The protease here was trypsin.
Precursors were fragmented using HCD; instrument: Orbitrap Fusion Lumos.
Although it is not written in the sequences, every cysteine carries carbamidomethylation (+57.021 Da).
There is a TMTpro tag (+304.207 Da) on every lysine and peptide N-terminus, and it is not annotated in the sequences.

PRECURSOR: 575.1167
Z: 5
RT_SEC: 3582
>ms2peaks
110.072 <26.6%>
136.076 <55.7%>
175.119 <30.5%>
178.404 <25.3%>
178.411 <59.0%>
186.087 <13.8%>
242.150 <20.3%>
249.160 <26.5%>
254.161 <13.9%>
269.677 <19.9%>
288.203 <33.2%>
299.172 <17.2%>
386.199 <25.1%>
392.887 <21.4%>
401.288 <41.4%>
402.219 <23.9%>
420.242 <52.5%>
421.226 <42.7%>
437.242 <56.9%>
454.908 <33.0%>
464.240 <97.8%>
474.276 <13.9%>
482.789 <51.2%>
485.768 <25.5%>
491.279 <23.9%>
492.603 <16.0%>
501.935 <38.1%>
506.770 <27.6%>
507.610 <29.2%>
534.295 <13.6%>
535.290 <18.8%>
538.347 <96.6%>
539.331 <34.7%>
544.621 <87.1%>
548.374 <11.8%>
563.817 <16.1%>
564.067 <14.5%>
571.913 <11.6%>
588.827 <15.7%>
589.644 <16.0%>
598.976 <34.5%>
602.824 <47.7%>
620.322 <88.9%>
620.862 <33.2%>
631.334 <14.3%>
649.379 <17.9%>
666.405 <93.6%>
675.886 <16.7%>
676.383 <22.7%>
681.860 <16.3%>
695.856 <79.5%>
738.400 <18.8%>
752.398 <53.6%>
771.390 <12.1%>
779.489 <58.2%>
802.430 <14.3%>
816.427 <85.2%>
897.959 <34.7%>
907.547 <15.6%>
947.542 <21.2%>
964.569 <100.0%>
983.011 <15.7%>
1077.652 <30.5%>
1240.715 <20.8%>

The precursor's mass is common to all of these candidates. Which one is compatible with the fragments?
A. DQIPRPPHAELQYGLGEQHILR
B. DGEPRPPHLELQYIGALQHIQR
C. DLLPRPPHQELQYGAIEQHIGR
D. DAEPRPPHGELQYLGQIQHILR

D, peptide DAEPRPPHGELQYLGQIQHILR. Matching b and y ions: 7 for A, 2 for B, 2 for C and 33 for D.

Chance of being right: 99%
Fragment ions: 110.072 imm(H) | 136.076 imm(Y) | 175.119 y1 | 186.087 GQ internal | 242.150 LQ internal | 254.161 PR internal | 269.677 y4 2+ | 288.203 y2 | 299.172 LGQ internal | 401.288 y3 | 402.219 b8 3+ | 420.242 b1 | 421.226 b9 3+ | 437.242 b5 2+ | 464.240 b10 3+ | 474.276 y8-NH3 2+ | 482.789 y8 2+ | 485.768 b6 2+ | 491.279 b2 | 501.935 b11 3+ | 534.295 b7 2+ | 538.347 y4 | 539.331 y9 2+ | 544.621 b12 3+ | 598.976 b13 3+ | 602.824 b8 2+ | 620.322 b3 | 620.862 y10 2+ | 631.334 b9 2+ | 649.379 y5-NH3 | 666.405 y5 | 676.383 y11-NH3 2+ | 695.856 b10 2+ | 752.398 b11 2+ | 779.489 y6 | 816.427 b12 2+ | 897.959 b13 2+ | 907.547 y7 | 947.542 y8-NH3 | 964.569 y8 | 983.011 b15 2+ | 1077.652 y9 | 1240.715 y10